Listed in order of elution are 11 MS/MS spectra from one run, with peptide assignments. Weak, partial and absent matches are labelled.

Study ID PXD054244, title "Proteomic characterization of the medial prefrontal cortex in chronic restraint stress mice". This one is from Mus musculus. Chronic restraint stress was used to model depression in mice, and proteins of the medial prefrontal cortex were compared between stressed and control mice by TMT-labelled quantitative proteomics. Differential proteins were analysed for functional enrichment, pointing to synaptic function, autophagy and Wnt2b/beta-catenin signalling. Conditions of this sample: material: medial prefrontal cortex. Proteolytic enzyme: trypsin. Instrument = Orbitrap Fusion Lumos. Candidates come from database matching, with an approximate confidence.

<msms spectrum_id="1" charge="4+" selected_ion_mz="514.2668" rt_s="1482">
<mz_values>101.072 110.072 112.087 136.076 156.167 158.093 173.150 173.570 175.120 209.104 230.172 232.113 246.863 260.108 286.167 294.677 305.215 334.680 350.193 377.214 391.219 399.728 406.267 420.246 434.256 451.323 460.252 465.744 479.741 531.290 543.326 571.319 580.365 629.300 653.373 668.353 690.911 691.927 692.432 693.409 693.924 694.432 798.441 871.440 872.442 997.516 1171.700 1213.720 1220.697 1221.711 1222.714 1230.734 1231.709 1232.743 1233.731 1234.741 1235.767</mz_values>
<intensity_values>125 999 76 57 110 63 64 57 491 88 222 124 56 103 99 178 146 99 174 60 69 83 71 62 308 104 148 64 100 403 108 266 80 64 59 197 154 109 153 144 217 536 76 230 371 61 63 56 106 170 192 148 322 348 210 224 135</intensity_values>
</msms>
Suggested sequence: [TMTpro]-EHQVC[Carbamidomethyl]VSEIHAVADR
Confidence in the match: confident, 99%
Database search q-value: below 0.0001
Labelled peaks: imm(Q) at 101.072, imm(H) at 110.072, imm(R-NH3) at 112.087, y(1)-NH3 at 158.093, y(1) at 175.120, b(2)^2 at 286.167, intact tag at 305.215, y(6)^2 at 334.680, b(3)^2 at 350.193, y(7)^2 at 391.219, b(4)^2 at 399.728, a(1) at 406.267, b(1) at 434.256, y(4) at 460.252, b(5)^2 at 479.741, y(5) at 531.290, a(2) at 543.326, b(2) at 571.319, y(6) at 668.353, b(4) at 798.441, y(9) at 997.516

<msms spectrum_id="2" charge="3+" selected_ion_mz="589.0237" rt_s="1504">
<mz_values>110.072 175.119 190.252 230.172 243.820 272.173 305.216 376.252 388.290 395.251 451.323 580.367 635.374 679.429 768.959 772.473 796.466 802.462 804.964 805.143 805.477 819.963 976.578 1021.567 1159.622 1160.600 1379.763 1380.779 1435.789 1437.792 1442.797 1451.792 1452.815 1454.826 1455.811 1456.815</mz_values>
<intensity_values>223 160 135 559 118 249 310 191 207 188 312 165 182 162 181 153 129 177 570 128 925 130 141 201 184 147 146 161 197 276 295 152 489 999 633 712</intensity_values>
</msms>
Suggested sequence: [TMTpro]-ALSGRPAEVEK[TMTpro]
Confidence in the match: probable, 90%
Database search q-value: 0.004
Labelled peaks: intact tag at 305.216, b(1) at 376.252, b(5)^2 at 395.251, y(1) at 451.323, y(2) at 580.367, y(3) at 679.429, b(5)-NH3 at 772.473, y(6) at 976.578

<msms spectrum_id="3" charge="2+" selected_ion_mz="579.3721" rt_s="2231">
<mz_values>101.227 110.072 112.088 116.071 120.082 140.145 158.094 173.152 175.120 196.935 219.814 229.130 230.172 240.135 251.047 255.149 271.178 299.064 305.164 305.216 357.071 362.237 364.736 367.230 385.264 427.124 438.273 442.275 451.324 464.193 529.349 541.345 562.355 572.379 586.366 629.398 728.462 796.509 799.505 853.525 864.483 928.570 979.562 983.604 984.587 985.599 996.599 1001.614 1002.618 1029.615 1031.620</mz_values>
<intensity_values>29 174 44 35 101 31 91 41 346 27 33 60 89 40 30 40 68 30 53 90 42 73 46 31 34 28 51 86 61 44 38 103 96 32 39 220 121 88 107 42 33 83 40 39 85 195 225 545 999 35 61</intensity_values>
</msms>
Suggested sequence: [TMTpro]-GPLGVALAR
Confidence in the match: confident, 99%
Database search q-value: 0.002
Labelled peaks: imm(R-NH3) at 112.088, y(1)-NH3 at 158.094, y(1) at 175.120, y(2)-NH3 at 229.130, intact tag at 305.216, b(1) at 362.237, PLGVA internal at 438.273, y(5) at 529.349, b(3) at 572.379, y(6) at 586.366, b(4) at 629.398, b(5) at 728.462, y(8) at 796.509, b(6) at 799.505

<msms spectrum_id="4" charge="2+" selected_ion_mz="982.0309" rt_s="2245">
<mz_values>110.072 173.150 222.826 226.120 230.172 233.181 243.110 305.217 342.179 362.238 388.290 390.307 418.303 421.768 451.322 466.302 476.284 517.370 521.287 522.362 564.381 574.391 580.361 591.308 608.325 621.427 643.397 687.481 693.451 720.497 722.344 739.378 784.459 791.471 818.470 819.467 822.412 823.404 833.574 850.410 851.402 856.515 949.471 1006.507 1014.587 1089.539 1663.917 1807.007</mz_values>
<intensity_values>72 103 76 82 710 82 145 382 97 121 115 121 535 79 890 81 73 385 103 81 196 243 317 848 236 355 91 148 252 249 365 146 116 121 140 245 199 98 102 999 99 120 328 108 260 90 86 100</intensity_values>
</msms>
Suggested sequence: [TMTpro]-GNDMQVGTYIEK[TMTpro]
Confidence in the match: confident, 99%
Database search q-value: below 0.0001
Labelled peaks: intact tag at 305.217, b(1) at 362.238, y(1) at 451.322, b(2) at 476.284, y(2) at 580.361, b(3) at 591.308, y(3) at 693.451, b(4) at 722.344, a(5) at 822.412, b(5) at 850.410, y(4) at 856.515, b(6) at 949.471, b(7) at 1006.507, y(6) at 1014.587, b(8)-H2O at 1089.539

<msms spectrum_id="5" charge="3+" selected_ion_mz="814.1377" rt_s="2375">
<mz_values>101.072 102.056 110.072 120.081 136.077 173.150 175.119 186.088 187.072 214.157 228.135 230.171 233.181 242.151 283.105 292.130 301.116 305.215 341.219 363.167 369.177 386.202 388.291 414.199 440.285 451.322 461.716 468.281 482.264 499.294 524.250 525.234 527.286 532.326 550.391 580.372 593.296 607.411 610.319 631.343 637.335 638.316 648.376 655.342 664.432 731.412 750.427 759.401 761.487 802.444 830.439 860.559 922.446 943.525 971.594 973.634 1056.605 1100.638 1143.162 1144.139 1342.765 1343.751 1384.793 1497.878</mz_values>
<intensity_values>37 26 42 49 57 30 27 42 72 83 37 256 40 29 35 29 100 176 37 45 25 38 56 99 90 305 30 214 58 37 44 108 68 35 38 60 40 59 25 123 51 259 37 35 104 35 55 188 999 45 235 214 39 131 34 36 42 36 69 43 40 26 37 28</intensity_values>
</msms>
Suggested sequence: [TMTpro]-YYQAILEENK[TMTpro]EK[TMTpro]
Confidence in the match: confident, 99%
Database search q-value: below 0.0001
Labelled peaks: imm(Q) at 101.072, imm(E) at 102.056, imm(Y) at 136.077, intact tag at 305.215, YQA internal at 363.167, a(1) at 440.285, y(1) at 451.322, b(1) at 468.281, y(2) at 580.372, b(2) at 631.343, a(3) at 731.412, b(3) at 759.401, a(4) at 802.444, b(4) at 830.439, b(5) at 943.525, b(6) at 1056.605, y(6) at 1384.793, y(7) at 1497.878

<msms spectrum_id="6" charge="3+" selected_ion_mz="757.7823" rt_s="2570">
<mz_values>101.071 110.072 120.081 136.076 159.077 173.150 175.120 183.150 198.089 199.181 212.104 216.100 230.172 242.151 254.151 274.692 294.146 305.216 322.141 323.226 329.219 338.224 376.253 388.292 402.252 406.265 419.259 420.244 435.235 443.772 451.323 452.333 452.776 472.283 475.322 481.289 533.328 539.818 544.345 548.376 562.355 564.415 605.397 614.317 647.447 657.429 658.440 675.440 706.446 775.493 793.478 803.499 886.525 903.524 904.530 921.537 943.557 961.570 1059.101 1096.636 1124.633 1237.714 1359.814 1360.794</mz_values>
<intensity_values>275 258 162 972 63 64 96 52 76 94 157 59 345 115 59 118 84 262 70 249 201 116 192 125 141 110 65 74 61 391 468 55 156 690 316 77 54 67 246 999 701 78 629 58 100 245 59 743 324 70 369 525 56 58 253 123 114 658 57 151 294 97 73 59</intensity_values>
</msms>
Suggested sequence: [TMTpro]-AVSIQTGYLIQSTGPK[TMTpro]
Confidence in the match: confident, 99%
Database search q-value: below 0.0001
Labelled peaks: imm(Q) at 101.071, imm(Y) at 136.076, TG internal at 159.077, QS-H2O internal at 198.089, QS internal at 216.100, IQ internal at 242.151, y(2)^2 at 274.692, intact tag at 305.216, TGY internal at 322.141, b(1) at 376.253, y(1) at 451.323, b(2) at 475.322, b(3)-H2O at 544.345, y(2) at 548.376, b(3) at 562.355, y(3) at 605.397, a(4) at 647.447, b(4)-H2O at 657.429, b(4) at 675.440, y(4) at 706.446, y(5) at 793.478, b(5) at 803.499, y(6)-H2O at 903.524, y(6) at 921.537, b(7)-H2O at 943.557, b(7) at 961.570, a(8) at 1096.636, b(8) at 1124.633, b(9) at 1237.714

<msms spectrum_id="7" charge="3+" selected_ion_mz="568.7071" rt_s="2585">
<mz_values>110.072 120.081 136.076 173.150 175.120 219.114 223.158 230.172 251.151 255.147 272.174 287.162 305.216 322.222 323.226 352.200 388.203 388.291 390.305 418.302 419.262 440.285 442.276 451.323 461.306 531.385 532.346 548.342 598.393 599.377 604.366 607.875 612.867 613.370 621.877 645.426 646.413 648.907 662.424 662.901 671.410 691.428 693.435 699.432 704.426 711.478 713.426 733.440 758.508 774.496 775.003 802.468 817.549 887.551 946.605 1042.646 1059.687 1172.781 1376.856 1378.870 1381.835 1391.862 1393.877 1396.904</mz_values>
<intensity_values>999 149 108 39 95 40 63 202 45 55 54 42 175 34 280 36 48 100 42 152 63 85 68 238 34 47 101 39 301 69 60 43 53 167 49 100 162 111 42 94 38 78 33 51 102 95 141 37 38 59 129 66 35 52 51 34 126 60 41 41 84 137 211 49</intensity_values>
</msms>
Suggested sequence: [TMTpro]-NLILELK[TMTpro]PR
Confidence in the match: probable, 90%
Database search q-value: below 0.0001
Labelled peaks: y(1) at 175.120, y(2)-NH3 at 255.147, y(2) at 272.174, intact tag at 305.216, b(1) at 419.262, b(2) at 532.346, b(3) at 645.426, b(4) at 758.508, y(4) at 817.549, b(5) at 887.551, y(5) at 946.605, y(6)-NH3 at 1042.646, y(6) at 1059.687, y(7) at 1172.781

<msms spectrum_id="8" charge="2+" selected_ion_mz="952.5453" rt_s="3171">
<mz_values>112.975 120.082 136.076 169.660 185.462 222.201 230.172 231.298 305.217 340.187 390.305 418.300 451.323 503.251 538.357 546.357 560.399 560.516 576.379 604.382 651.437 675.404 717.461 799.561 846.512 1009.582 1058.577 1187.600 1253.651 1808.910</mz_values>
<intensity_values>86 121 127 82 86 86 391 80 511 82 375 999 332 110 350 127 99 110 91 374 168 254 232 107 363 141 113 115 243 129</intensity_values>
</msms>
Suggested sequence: [TMTpro]-LWLEYEDISK[TMTpro]
Confidence in the match: confident, 99%
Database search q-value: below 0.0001
Labelled peaks: imm(Y) at 136.076, intact tag at 305.217, a(1) at 390.305, b(1) at 418.300, y(1) at 451.323, y(2) at 538.357, a(2) at 576.379, b(2) at 604.382, y(3) at 651.437, b(3) at 717.461, b(4) at 846.512, b(5) at 1009.582, y(6) at 1058.577, b(7) at 1253.651

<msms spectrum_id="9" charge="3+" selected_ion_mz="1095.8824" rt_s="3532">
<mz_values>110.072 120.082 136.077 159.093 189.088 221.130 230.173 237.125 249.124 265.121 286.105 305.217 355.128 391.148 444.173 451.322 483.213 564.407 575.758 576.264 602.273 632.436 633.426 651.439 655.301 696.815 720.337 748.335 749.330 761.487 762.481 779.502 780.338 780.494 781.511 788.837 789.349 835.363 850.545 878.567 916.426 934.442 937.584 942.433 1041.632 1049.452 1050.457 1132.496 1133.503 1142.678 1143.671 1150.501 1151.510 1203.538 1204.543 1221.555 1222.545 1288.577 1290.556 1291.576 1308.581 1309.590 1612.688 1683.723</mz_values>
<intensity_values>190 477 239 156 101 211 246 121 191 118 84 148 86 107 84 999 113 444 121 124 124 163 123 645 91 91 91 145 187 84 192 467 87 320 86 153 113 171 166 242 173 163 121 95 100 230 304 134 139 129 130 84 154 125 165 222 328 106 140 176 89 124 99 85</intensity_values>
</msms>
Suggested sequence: [TMTpro]-TILFASWDAEEFGLLGSTEWAEEHSR
Confidence in the match: possible, 60%
Not ruled out: something else, possible, 40%
Labelled peaks: imm(H) at 110.072, imm(F) at 120.082, imm(W) at 159.093, intact tag at 305.217, b(3) at 632.436, b(4)-H2O at 761.487, b(4) at 779.502, b(5) at 850.545, b(6) at 937.584, y(11) at 1288.577

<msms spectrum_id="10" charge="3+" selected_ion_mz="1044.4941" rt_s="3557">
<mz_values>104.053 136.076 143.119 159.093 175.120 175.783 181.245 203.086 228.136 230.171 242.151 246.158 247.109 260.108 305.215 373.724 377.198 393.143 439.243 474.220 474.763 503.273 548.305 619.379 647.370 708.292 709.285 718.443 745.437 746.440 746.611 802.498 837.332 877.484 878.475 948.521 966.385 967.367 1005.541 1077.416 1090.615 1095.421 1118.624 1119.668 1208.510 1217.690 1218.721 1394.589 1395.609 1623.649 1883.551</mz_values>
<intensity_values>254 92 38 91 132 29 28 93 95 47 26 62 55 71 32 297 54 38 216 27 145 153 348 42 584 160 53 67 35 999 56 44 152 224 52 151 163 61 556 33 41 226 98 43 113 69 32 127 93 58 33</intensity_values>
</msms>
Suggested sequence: [TMTpro]-GADVVMAGIVQYNDWLEEEC[Carbamidomethyl]GNMAR
Confidence in the match: confident, 99%
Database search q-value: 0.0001
Labelled peaks: imm(M) at 104.053, imm(Y) at 136.076, imm(W) at 159.093, y(1) at 175.120, MA internal at 203.086, VQ internal at 228.136, AGI internal at 242.151, y(2) at 246.158, MAG internal at 260.108, intact tag at 305.215, y(3) at 377.198, YND internal at 393.143, y(4)-NH3 at 474.220, b(3) at 548.305, a(4) at 619.379, b(4) at 647.370, y(6) at 708.292, a(5) at 718.443, b(5) at 746.440, y(7) at 837.332, b(6) at 877.484, b(7) at 948.521, y(8) at 966.385, b(8) at 1005.541, y(9)-H2O at 1077.416, y(9) at 1095.421, b(9) at 1118.624, y(10) at 1208.510, b(10) at 1217.690, y(11) at 1394.589, y(13) at 1623.649

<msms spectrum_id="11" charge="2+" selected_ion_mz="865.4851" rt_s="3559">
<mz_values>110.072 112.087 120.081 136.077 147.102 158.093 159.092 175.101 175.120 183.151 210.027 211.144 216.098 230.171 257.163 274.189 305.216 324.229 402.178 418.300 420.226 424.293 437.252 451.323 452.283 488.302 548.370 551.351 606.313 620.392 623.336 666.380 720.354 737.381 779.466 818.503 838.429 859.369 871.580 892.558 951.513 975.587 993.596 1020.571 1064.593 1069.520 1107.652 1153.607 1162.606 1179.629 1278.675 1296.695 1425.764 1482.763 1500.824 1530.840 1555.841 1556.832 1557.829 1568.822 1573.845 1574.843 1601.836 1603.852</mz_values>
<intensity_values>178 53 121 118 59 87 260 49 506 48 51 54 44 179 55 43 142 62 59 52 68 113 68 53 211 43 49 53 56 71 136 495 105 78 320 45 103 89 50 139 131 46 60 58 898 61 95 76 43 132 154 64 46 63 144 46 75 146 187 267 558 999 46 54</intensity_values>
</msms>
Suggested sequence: [TMTpro]-FVDILTNWYVR
Confidence in the match: confident, 99%
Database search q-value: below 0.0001
Labelled peaks: imm(R-NH3) at 112.087, imm(F) at 120.081, imm(Y) at 136.077, y(1)-NH3 at 158.093, imm(W) at 159.092, y(1) at 175.120, TN internal at 216.098, y(2)-NH3 at 257.163, y(2) at 274.189, intact tag at 305.216, TNW internal at 402.178, y(3)-NH3 at 420.226, a(1) at 424.293, y(3) at 437.252, b(1) at 452.283, b(2) at 551.351, y(4)-NH3 at 606.313, y(4) at 623.336, b(3) at 666.380, y(5)-NH3 at 720.354, y(5) at 737.381, b(4) at 779.466, y(6) at 838.429, b(5) at 892.558, y(7) at 951.513, b(6)-H2O at 975.587, b(6) at 993.596, y(8) at 1064.593, b(7) at 1107.652, y(9)-NH3 at 1162.606, y(9) at 1179.629, y(10) at 1278.675, b(10) at 1555.841